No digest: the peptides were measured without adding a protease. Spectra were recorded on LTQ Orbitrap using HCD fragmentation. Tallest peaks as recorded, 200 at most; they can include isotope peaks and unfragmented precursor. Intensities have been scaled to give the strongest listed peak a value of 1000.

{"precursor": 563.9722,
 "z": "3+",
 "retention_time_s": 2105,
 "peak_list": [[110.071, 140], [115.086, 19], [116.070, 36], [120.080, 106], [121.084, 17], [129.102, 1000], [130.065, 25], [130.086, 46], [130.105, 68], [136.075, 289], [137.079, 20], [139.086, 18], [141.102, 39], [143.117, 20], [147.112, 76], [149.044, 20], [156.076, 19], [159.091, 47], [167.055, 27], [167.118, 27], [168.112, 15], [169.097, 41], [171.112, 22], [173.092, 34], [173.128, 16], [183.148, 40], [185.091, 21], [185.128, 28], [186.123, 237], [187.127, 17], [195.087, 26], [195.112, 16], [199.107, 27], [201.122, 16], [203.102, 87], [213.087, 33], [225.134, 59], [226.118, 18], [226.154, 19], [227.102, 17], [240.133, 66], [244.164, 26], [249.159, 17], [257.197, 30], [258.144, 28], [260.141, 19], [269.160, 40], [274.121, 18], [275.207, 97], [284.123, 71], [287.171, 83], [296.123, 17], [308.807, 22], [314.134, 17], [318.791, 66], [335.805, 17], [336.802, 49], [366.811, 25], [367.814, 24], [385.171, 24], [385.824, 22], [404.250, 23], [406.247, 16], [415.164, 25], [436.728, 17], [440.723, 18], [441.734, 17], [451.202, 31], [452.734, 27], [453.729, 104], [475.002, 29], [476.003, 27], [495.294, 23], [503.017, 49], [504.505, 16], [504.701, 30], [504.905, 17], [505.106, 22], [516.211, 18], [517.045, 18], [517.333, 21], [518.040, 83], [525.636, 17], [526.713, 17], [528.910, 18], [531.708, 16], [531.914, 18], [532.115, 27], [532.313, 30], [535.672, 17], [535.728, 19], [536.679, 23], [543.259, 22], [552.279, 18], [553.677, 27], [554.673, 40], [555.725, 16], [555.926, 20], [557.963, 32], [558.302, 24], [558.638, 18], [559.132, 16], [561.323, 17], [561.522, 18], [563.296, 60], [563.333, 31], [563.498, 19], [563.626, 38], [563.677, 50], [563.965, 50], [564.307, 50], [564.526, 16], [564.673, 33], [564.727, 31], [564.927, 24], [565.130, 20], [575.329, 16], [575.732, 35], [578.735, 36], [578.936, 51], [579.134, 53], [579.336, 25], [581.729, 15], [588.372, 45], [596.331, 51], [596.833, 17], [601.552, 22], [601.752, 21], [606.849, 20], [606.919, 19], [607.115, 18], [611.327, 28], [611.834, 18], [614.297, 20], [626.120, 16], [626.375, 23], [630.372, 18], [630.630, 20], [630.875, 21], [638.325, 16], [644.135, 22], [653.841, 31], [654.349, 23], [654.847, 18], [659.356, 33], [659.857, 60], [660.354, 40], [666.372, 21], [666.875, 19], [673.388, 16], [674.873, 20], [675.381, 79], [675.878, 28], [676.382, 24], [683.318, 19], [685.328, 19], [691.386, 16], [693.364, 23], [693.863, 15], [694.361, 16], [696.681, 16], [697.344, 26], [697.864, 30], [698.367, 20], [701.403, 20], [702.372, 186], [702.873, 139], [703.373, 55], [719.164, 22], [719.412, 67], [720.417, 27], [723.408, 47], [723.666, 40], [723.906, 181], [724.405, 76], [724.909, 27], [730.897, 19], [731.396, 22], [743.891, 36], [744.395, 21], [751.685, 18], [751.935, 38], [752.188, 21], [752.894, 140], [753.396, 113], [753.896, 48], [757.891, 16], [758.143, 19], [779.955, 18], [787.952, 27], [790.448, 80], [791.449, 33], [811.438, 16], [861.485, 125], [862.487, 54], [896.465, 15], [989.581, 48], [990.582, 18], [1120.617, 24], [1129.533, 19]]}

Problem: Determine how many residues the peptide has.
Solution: 16 residues long.

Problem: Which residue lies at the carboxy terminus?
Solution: Lysine [K].

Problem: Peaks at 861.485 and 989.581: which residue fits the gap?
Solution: The separation is 128.096, consistent with lysine (K) at residue mass 128.095.

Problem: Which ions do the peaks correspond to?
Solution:
  129.10 y1-H2O
  130.09 y1-NH3
  130.11 y1-H2O isotope
  147.11 y1
  168.11 b2-H2O
  169.10 b2-NH3
  186.12 b2
  187.13 b2 isotope
  257.20 y2-H2O
  269.16 b3-H2O
  274.12 AAM internal
  275.21 y2
  284.12 PDA internal
  287.17 b3
  296.12 TPD-H2O internal
  314.13 TPD internal
  385.17 TPDA internal
  404.25 y3
  415.16 PDAM internal
  495.29 y9++
  517.33 y4
  543.26 b11-NH3++
  552.28 b6-H2O
  557.96 prec-H2O+++
  558.30 prec-H2O+++ isotope
  558.64 prec-H2O+++ 2nd isotope
  588.37 y5
  596.33 y11++
  596.83 y11++ isotope
  614.30 PDAMKA internal
  653.84 y12++
  683.32 b7-H2O
  693.36 y13-H2O++
  693.86 y13-H2O++ isotope
  694.36 y13-H2O++ 2nd isotope
  701.40 y6-H2O
  702.37 y13++
  702.87 y13++ isotope
  703.37 y13++ 2nd isotope
  719.41 y6
  720.42 y6 isotope
  743.89 y14-H2O++
  744.40 y14-H2O++ isotope
  752.89 y14++
  753.40 y14++ isotope
  753.90 y14++ 2nd isotope
  790.45 y7
  791.45 y7 isotope
  861.49 y8
  862.49 y8 isotope
  989.58 y9
  990.58 y9 isotope
  1120.62 y10

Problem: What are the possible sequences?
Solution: GKTPDAMKAAMALEKK
Probability correct: 99%
Alternative assignments: -

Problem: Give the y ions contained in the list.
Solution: y1, y2, y3, y4, y5, y6, y7, y8, y9, y10, y11, y12, y13 and y14.

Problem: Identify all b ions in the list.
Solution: b2 and b3.

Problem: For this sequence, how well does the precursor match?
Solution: Computed m/z 563.9724, giving -0.3 ppm error.